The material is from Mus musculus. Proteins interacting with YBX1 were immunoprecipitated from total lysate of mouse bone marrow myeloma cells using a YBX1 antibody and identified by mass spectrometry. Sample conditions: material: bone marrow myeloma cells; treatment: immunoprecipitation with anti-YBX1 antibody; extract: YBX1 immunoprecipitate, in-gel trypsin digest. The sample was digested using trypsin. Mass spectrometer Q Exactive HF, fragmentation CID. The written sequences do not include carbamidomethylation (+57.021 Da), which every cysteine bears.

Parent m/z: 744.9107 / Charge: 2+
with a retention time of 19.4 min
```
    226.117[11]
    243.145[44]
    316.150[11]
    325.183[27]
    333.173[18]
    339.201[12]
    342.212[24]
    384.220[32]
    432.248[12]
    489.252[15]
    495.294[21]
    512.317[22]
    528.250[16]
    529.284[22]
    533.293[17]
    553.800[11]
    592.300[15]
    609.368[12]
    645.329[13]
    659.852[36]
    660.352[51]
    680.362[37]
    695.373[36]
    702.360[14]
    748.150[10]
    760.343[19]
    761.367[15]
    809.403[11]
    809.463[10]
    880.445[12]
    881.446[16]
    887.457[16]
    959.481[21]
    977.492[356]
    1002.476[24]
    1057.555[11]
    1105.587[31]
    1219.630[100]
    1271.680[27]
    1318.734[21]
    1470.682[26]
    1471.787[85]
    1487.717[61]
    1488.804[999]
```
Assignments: 333.17 y(3) +DAK; 432.25 y(4) +V; 533.29 y(5) +T; 680.36 y(6) +F; 809.40 y(7) +E; 880.45 y(8) +A; 977.49 y(9) +P; 489.25 y(9) 2+; 1105.59 y(10) +K; 1219.63 y(11) +N; 659.85 y(12) 2+ +V; 695.37 y(13) 2+ +A; 384.22 b(4); 512.32 b(5) +K; 609.37 b(6) +P; 809.46 b(8) +AE; 1057.56 b(10) +FT; 529.28 b(10) 2+; 1271.68 b(12) +VD; 316.15 y(3)-NH3; 959.48 y(9)-H2O; 495.29 b(5)-NH3; 1488.80 prec; 342.21 internal-VNK; 660.35 y(12) 2+ 13C
Rank 1: VAVNKPAEFTVDAK
P(correct): 0.99
Other candidates: none found
Modified residues: none
Molecular formula: C67H109N17O21
Error: +5.7 ppm
Backbone bonds with an ion: 12 of 13
Source protein: Filamin-A (Flna, Q8BTM8)
Position in protein: 687-700